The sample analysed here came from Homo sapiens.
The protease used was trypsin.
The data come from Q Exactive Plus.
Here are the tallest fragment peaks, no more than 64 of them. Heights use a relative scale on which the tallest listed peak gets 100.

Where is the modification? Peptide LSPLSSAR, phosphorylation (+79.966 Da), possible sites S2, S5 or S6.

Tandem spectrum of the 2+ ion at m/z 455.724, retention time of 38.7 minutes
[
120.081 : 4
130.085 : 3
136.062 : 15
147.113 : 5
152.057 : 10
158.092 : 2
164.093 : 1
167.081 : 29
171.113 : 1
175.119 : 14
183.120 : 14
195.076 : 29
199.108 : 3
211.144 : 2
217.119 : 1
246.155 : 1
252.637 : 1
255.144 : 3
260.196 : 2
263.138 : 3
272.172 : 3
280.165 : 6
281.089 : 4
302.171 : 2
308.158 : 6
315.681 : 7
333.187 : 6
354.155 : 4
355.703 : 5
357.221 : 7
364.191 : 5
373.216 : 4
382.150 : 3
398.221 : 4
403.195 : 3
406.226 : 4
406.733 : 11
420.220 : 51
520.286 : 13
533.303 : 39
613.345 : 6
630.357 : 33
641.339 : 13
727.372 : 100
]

The location is S2: LS(+79.97)PLSSAR. Judged by y4 at 420.220, y5 at 533.303 and y6 at 630.357, the fit is to S2 and not to S5. A modification at S2 accounts for y4 at 420.220, y5 at 533.303 and y6 at 630.357, whereas one at S6 does not.

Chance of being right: 99%
Peak assignments: {"175.119": "y1 +R", "246.155": "y2 +A", "333.187": "y3 +S", "420.220": "y4 +S", "533.303": "y5 +L", "630.357": "y6 +P", "315.681": "y6²⁺", "281.089": "b2 +LS(+79.97)", "158.092": "y1-NH3", "403.195": "y4-NH3", "280.165": "b3-H3PO4", "406.733": "prec-H3PO4²⁺"}